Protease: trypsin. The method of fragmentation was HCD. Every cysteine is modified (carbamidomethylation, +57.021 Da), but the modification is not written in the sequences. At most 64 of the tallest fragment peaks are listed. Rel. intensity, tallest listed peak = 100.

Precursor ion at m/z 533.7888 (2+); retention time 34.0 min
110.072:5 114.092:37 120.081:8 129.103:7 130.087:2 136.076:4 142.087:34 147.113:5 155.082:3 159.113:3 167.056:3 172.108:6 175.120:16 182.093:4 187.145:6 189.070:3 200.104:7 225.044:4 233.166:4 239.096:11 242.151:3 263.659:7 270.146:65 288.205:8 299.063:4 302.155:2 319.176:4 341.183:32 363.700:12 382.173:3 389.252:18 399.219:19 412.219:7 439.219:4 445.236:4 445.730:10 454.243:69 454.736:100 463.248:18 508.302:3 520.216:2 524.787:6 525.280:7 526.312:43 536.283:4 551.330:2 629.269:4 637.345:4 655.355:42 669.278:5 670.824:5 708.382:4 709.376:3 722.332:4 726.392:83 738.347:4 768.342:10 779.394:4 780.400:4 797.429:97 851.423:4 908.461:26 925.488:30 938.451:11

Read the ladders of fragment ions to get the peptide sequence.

Since the precursor at m/z 533.7888 has charge 2+, its neutral mass is 1065.563 Da.

Reading the y ions from the C-terminus, with water plus a proton (19.018) as the start:
y1 175.120: +156.102 = R
y2 288.205: +113.085 = L/I
y3 389.252: +101.047 = T
y4 526.312: +137.060 = H
y5 655.355: +129.043 = E
y6 726.392: +71.037 = A
y7 797.429: +71.037 = A
y8 925.488: +128.059 = Q
Spacing between the final y ion and MH+: 141.08 = V with the terminal +42.01

Series: b; read from: N-terminus; start: a proton (1.007):
b1 142.087: +141.080 = V with the terminal +42.01
b2 270.146: +128.059 = Q
b3 341.183: +71.037 = A
b4 412.219: +71.036 = A

With a calculated mass of 1065.557 Da, (ac)-VQAAEHTLR is the matched peptide. Note that the steps do not separate L from I.

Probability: 99%
Fragment ions:
110.07,immonium H
114.09,a_1
142.09,b_1
172.11,internal QA-28
175.12,y_1
200.10,internal QA
242.15,a_2
263.66,y_4(2+)
270.15,b_2
288.21,y_2
319.18,y_5-18(2+)
341.18,b_3
363.70,y_6(2+)
389.25,y_3
399.22,y_7(2+)
412.22,b_4
454.24,y_8-18(2+)
454.74,y_8-17(2+)
463.25,y_8(2+)
508.30,y_4-18
524.79,precursor-18(2+)
525.28,precursor-17(2+)
526.31,y_4
637.35,y_5-18
655.36,y_5
708.38,y_6-18
726.39,y_6
780.40,y_7-17
797.43,y_7
908.46,y_8-17
925.49,y_8